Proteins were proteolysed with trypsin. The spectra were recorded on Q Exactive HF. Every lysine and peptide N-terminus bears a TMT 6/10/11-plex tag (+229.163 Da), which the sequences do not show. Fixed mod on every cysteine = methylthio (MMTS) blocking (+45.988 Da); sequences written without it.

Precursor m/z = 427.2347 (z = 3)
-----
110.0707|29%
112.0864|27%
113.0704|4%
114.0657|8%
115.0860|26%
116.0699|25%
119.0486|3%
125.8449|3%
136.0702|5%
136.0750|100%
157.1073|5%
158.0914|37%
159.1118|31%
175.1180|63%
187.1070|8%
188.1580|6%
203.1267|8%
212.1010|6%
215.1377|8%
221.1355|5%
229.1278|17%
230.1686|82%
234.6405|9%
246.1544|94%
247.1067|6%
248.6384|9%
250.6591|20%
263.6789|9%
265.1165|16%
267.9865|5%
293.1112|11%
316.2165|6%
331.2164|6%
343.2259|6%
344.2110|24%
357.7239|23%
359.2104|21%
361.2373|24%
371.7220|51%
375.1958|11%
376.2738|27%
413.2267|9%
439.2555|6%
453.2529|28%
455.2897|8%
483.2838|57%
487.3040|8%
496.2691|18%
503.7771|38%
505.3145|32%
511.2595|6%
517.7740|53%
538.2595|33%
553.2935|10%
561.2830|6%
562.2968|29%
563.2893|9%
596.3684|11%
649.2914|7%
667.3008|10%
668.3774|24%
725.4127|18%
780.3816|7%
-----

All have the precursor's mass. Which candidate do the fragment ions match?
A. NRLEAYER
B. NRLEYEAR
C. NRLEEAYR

NRLEYEAR, listed as B. Matches (b and y ions) = 8 for A, 12 for B and 8 for C.

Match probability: 99%
Peak annotations:
immonium R-NH3: 112.0864
immonium Y: 136.0750
y1-H2O: 157.1073
y1-NH3: 158.0914
y1: 175.1180
y2-NH3: 229.1278
intact tag: 230.1686
y2: 246.1544
b2++: 250.6591
int. EY-CO: 265.1165
int. EY: 293.1112
a1: 316.2165
b1: 344.2110
b4++: 371.7220
y3: 375.1958
b5++: 453.2529
b2-NH3: 483.2838
b6++: 517.7740
y4: 538.2595
b7++: 553.2935
int. RLEY: 562.2968
b3-NH3: 596.3684
y5-H2O: 649.2914
y5: 667.3008
b4-NH3: 725.4127
y6: 780.3816